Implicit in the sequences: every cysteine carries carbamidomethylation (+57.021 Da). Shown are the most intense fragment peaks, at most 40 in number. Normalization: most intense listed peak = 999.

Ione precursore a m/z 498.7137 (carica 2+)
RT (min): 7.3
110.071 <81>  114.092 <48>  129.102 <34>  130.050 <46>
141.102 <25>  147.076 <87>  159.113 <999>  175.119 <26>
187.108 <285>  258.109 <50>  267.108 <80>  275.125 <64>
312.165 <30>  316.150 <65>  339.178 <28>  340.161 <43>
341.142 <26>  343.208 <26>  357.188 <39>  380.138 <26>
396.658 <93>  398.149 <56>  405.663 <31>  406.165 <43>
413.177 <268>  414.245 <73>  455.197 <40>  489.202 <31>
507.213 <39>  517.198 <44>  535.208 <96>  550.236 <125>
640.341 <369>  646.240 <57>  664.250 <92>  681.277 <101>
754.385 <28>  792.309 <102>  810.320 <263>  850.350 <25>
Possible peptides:
- SVEMHHEQ [high, 99%]
Explained intensity: 77%
Bond coverage: 6 of 7
Specificity: one end was not made by the enzyme
Residues the ladder does not order: H6-E7
Peaks accounted for: {"y1+": 147.076, "y3+": 413.177, "y4+": 550.236, "y5+": 681.277, "y5++": 341.142, "y6+": 810.320, "y6++": 405.663, "y7++": 455.197, "b2+": 187.108, "b3+": 316.150, "b7+": 850.350, "y1-NH3+": 130.050, "y2-H2O+": 258.109, "y4-NH3++": 267.108, "y5-NH3+": 664.250, "y6-H2O+": 792.309, "y6-H2O++": 396.658, "a2+": 159.113, "int(HH)": 275.125, "int(EMH-H2O)": 380.138, "int(EMH)": 398.149, "int(MHH)": 406.165, "int(EMHH)": 535.208, "imm H": 110.071}

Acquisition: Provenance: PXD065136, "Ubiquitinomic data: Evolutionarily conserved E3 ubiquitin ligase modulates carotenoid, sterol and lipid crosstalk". This sample is of Phaffia rhodozyma origin. Sample details: strain: CBS 6938; material: cells; time: 12 h culture; extract: K-ε-GG ubiquitin remnant peptide enrichment. Digestion enzyme: trypsin. Instrument and fragmentation method: Q Exactive HF-X, HCD.